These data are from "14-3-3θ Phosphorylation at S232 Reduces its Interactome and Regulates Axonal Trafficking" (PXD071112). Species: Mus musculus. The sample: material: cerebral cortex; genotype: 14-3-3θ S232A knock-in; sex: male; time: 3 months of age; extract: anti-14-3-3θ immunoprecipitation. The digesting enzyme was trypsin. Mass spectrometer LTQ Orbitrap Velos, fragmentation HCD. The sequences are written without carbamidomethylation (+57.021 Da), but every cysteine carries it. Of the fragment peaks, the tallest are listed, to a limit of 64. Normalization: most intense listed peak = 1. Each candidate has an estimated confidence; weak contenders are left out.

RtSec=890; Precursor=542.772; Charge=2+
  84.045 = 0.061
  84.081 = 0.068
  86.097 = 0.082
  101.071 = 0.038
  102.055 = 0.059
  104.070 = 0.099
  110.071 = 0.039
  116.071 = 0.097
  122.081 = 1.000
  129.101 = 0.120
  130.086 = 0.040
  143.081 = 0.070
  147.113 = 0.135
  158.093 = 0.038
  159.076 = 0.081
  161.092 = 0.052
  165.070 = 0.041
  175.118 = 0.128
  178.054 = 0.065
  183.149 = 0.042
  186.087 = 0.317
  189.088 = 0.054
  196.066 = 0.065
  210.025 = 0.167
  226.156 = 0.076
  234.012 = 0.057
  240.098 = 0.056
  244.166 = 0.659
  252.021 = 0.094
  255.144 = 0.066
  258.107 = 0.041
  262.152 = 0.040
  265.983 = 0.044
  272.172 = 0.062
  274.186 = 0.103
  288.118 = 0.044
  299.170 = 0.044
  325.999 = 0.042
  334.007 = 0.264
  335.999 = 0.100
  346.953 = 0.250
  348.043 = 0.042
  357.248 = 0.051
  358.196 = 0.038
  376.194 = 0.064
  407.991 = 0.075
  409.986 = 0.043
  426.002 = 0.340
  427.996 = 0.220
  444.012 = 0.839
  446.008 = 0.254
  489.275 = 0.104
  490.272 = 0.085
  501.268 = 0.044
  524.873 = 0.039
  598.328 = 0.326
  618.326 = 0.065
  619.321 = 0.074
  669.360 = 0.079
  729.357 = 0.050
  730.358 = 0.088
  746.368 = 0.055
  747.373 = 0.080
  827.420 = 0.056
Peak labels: y1 175.118, y2 272.172, y5 501.268, y6 598.328, y7 669.360, b2 159.076, b3 288.118, y1-NH3 158.093, y2-NH3 255.144, Imm-E-H2O 84.045, Imm-Q 101.071, Imm-E 102.055
What it could be: {"TGEQAPASAPR": "fairly confident"}
Modifications: none; Precursor neutral mass: 1083.529 Da; Residues whose order the peaks leave open: T1-G2, A7-A9
Probably mixed in: STM(+15.99)QELNSR [z=2] - b2 189.088, y2 262.152, y3 376.194, y4 489.275, y5 618.326, y6 746.368